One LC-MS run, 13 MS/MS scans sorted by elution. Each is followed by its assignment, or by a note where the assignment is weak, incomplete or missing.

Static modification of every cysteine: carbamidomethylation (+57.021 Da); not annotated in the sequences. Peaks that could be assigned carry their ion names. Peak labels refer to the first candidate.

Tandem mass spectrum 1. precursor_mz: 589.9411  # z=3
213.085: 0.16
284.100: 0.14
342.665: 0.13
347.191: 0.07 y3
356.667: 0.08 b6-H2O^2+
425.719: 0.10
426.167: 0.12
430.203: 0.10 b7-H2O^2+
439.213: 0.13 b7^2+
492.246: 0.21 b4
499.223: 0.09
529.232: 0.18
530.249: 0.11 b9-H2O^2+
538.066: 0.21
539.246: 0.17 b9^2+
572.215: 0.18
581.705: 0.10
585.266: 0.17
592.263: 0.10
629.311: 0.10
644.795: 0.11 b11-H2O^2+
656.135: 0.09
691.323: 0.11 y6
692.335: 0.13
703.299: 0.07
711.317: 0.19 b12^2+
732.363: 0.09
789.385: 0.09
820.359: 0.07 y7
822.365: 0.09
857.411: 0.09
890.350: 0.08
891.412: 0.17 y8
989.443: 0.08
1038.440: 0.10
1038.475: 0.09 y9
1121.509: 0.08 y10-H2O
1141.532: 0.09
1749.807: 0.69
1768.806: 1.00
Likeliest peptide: RFMGHTFAETQDEAK
Conf.: 0.90
Not ruled out: none found
Bond coverage: 6 of 14
Taxon: Flavobacterium johnsoniae

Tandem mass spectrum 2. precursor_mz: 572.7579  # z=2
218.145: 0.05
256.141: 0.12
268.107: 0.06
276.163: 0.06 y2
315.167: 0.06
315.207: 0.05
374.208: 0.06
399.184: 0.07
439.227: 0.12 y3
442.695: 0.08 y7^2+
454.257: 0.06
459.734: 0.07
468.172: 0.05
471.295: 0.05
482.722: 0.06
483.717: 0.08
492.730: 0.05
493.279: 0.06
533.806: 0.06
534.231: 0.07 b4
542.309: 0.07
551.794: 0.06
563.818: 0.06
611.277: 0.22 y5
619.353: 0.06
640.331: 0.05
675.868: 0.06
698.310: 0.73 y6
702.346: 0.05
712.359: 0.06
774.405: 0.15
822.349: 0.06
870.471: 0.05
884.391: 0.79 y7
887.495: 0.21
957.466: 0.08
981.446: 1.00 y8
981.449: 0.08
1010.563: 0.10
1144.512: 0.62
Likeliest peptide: YPWSGDYTR
Conf.: 0.99
Not ruled out: none found
Bond coverage: 6 of 8

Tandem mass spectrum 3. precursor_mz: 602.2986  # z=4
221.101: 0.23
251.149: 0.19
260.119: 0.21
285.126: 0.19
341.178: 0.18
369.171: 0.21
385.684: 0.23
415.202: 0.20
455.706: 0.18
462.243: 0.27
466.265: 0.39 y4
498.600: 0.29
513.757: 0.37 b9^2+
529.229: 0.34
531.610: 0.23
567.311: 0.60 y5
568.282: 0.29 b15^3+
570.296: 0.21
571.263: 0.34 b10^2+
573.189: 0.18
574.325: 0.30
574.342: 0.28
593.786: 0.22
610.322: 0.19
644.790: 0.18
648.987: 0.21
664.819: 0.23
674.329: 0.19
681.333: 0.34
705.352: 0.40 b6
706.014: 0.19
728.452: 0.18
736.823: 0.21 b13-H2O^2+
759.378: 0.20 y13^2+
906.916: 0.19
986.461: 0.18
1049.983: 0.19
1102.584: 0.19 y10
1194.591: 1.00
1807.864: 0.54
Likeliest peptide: KYQGIDSPHDYGEVLHTGYVK
Conf.: 0.90
Not ruled out: none found
Bond coverage: 8 of 20

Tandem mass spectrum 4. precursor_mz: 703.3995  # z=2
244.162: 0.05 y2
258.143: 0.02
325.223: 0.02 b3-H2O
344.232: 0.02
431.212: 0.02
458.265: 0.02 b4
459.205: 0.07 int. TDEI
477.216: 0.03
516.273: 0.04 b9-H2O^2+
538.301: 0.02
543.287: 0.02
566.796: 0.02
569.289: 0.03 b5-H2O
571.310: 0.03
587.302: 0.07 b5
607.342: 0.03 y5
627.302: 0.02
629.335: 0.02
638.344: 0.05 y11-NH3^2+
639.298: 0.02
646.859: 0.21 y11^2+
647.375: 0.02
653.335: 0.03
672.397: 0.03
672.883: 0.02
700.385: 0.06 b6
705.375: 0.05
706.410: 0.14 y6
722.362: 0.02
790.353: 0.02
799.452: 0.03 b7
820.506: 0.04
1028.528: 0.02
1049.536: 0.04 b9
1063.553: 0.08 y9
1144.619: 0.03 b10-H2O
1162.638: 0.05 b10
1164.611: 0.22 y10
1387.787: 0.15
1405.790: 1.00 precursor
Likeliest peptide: IKTDEIVYSIPK
Conf.: 0.99
Not ruled out: none found
Bond coverage: 9 of 11
Taxon: Flavobacterium johnsoniae

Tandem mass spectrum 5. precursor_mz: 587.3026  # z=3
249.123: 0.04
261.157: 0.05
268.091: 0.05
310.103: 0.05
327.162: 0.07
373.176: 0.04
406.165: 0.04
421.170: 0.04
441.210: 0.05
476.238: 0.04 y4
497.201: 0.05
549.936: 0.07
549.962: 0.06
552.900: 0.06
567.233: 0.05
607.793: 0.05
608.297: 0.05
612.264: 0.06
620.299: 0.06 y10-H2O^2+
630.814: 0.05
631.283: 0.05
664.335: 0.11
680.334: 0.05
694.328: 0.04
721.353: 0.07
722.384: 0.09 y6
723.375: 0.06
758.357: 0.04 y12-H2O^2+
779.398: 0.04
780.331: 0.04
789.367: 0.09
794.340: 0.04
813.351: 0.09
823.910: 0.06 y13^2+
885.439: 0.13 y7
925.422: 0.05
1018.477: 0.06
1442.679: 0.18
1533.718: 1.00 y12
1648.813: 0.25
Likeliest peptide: IIFEEDKYFVNNTK
Conf.: 0.90
Not ruled out: none found
Bond coverage: 5 of 13
Taxon: Flavobacterium johnsoniae

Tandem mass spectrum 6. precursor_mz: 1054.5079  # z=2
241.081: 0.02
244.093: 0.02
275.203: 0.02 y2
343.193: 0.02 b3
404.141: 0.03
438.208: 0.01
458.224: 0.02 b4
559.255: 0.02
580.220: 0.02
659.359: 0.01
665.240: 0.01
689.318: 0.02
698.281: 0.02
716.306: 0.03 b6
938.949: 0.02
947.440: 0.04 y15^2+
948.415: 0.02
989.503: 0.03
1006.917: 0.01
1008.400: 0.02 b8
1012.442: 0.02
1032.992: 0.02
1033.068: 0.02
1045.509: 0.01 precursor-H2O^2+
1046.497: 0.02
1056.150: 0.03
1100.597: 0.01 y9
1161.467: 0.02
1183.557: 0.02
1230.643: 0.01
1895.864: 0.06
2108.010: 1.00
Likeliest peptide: TLQDEEYEISLEGYYKK
Conf.: 0.90
Not ruled out: none found
Bond coverage: 6 of 16
Taxon: Flavobacterium johnsoniae

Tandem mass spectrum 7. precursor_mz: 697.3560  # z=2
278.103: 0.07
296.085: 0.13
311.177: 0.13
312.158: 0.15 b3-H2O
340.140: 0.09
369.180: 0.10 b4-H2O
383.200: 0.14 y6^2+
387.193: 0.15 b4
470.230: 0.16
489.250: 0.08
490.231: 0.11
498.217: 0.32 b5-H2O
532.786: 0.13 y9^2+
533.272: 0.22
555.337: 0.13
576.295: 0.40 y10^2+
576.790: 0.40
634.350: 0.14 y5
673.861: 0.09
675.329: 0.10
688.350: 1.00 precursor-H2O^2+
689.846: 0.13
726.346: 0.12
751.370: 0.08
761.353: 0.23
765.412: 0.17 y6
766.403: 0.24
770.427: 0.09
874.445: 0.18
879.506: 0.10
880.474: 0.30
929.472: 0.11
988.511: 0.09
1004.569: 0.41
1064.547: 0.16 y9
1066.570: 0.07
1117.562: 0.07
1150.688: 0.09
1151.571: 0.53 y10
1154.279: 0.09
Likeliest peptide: EISGELMKDLMK
Conf.: 0.90
Not ruled out: none found
Bond coverage: 5 of 11

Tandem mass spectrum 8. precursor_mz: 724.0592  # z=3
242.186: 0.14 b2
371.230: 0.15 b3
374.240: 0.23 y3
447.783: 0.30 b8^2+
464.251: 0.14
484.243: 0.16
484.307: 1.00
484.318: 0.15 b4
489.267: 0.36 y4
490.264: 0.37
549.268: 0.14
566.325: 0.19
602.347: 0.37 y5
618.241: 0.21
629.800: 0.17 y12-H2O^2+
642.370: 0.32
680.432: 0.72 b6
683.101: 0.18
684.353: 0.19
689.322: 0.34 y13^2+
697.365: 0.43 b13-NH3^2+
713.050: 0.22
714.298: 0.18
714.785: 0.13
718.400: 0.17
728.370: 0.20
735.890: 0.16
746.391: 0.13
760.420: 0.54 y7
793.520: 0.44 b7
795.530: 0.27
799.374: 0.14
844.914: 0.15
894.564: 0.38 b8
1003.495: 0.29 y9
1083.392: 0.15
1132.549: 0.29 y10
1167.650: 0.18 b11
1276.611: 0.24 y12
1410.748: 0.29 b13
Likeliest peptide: KIELPVITGSENESAIDINK
Conf.: 0.99
Not ruled out: none found
Bond coverage: 12 of 19
Taxon: Flavobacterium johnsoniae

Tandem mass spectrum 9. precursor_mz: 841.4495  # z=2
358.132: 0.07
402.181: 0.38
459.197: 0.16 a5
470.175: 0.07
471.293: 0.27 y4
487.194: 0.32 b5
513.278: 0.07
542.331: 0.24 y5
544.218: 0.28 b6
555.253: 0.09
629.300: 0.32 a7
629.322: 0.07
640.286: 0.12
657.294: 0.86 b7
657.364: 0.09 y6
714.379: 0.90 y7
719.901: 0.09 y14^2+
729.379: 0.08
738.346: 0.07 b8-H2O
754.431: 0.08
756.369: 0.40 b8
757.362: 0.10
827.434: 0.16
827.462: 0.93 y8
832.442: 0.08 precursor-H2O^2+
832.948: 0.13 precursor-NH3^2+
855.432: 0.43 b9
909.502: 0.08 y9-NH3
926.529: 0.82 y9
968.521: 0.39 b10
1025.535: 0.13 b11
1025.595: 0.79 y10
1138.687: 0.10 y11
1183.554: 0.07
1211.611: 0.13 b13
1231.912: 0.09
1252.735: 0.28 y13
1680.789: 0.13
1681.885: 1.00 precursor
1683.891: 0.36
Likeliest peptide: AGDWGGIVVLGDAPINK
Conf.: 0.99
Not ruled out: none found
Bond coverage: 11 of 16
Taxon: Flavobacterium johnsoniae

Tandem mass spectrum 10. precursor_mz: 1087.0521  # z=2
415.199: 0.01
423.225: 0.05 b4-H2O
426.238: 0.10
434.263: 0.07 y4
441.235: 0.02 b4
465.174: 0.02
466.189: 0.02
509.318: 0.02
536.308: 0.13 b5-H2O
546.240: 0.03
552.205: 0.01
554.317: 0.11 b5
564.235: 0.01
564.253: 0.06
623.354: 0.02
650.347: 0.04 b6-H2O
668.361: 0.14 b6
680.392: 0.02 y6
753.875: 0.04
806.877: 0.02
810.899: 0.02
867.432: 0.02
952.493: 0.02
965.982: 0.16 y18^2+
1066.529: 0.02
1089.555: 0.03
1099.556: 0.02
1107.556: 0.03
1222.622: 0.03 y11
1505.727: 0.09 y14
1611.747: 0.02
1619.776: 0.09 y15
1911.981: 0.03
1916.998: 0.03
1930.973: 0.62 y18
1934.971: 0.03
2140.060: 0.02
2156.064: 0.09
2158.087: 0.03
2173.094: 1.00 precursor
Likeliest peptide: EIPTINPDANGNAWFVSSIK
Conf.: 0.90
Not ruled out: none found
Bond coverage: 7 of 19
Taxon: Flavobacterium johnsoniae

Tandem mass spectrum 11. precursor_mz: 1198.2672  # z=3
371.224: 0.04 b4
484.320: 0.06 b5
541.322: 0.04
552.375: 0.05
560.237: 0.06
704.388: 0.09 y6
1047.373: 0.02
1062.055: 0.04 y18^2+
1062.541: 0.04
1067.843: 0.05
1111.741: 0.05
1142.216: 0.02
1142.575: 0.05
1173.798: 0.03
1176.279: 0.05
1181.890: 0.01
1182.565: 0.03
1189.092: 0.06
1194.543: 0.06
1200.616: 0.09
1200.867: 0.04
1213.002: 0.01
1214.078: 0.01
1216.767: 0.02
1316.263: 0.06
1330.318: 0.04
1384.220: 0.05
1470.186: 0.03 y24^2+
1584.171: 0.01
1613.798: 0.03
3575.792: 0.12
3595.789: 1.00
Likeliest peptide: AVSLIGINYFNYDQVIDKDKDNFTDVTLSER
Conf.: 0.60
Not ruled out: none found

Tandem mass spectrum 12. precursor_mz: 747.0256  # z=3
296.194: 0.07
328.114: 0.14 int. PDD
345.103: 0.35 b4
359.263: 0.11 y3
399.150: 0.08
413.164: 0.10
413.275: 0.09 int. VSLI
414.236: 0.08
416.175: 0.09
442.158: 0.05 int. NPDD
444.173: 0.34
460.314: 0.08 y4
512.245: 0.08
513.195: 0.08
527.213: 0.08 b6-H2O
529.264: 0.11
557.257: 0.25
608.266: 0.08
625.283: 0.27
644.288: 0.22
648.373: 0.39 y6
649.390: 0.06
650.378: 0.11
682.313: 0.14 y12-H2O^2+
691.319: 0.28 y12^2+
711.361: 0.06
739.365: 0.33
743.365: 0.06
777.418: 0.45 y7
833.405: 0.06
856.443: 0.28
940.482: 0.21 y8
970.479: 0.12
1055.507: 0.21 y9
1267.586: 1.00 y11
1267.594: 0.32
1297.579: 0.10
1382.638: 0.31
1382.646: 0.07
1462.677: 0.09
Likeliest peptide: DGGDTVSLINPDDYEGMTVLK
Conf.: 0.90
Not ruled out: none found
Bond coverage: 9 of 20
Taxon: Flavobacterium johnsoniae

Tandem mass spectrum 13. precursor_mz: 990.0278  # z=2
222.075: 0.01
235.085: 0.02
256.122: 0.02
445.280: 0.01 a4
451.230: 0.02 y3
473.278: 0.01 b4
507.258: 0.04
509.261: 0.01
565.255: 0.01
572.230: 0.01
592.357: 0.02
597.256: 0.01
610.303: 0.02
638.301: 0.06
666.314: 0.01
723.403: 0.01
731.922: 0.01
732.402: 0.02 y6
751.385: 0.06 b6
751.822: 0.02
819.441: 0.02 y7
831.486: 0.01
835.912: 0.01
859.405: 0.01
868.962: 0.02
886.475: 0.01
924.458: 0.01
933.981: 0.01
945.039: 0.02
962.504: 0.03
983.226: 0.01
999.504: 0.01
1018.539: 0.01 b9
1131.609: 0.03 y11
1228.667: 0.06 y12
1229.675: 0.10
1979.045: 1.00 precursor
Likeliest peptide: IPVYFMPGLAASPAIFER
Conf.: 0.90
Not ruled out: none found
Bond coverage: 7 of 17

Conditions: This one is from Flavobacterium johnsoniae. Digestion enzyme: trypsin. For these measurements the instrument was timsTOF Pro.